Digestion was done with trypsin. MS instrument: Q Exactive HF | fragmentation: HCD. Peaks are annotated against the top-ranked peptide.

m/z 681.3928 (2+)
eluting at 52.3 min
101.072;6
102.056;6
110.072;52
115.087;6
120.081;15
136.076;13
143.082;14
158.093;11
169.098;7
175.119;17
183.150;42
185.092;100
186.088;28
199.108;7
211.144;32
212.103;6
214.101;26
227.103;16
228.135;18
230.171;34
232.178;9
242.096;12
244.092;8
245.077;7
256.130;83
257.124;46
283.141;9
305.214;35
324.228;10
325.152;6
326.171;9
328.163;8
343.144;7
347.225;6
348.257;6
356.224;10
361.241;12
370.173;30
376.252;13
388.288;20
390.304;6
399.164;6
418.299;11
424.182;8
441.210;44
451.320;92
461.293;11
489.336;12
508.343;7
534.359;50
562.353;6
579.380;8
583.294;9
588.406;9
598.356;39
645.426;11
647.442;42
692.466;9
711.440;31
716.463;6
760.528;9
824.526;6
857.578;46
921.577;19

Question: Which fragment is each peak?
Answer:
185.092,b2
228.135,a3
256.130,b3
257.124,int AAN
283.141,int NAP
305.214,whole tag
324.228,int PII
328.163,int AANA
370.173,b4
424.182,b5-NH3
441.210,b5
451.320,y1
461.293,y5 2+
534.359,y2-CH4SO
598.356,y2
647.442,y3-CH4SO
711.440,y3
760.528,y4-CH4SO
824.526,y4
857.578,y5-CH4SO
921.577,y5

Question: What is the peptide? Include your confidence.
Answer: (ac)-AAANAPIIM(ox)K(tmtpro)
Match probability: 99%
Alternatives: none in contention

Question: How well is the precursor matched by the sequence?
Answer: Against the calculated m/z of 681.3927, the error is +0.1 ppm.

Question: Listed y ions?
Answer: y1, y2, y3, y4 and y5.

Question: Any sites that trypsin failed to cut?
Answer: Missed sites: 0.